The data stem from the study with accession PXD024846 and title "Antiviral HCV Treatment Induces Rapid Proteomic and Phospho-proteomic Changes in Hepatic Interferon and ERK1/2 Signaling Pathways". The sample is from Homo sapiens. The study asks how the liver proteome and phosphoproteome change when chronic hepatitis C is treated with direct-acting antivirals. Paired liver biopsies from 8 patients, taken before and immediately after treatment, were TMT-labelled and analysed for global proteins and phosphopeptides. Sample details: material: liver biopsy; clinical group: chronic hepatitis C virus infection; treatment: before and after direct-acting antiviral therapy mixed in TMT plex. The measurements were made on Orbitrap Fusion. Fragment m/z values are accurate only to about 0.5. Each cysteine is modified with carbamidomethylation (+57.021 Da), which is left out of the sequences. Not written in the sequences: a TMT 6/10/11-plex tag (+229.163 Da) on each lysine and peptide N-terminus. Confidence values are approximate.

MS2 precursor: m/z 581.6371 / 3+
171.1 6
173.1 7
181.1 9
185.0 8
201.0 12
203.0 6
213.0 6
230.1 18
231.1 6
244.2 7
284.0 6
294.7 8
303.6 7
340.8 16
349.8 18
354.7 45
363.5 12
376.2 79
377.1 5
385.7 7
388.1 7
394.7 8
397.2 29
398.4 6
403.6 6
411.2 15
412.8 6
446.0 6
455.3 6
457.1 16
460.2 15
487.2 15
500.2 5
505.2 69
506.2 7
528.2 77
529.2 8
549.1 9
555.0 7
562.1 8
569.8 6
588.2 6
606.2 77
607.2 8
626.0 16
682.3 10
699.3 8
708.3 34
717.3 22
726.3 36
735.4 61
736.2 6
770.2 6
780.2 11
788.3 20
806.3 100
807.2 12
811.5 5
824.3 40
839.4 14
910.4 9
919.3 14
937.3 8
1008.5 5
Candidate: SAS[+79.9663]APTLAETEK (65%); S[+79.9663]ASAPTLAETEK (30%)
Observed mass: 1741.889 Da
Peak identities under the best match: y3^2 303.6, b6-H3PO4^2 363.5, y1 376.2, y1 isotope 377.1, b2 388.1, b6^2 412.8, b3-H3PO4 457.1, y6^2 or b7-H2O^2 460.2, y2-H2O 487.2, y2 505.2, y2 isotope 506.2, b4-H3PO4 528.2, b4-H3PO4 isotope 529.2, prec-H3PO4^3 549.1, b3 555.0, y3-H2O 588.2, y3 606.2, y3 isotope 607.2, b4 626.0, y4-H2O 717.3, b6-H3PO4 726.3, y4 735.4, y5-H2O 788.3, y5 806.3, y5 isotope 807.2, b6 824.3, b7-H3PO4 839.4, b8-H3PO4 910.4, y6 919.3, b7 937.3, b8 1008.5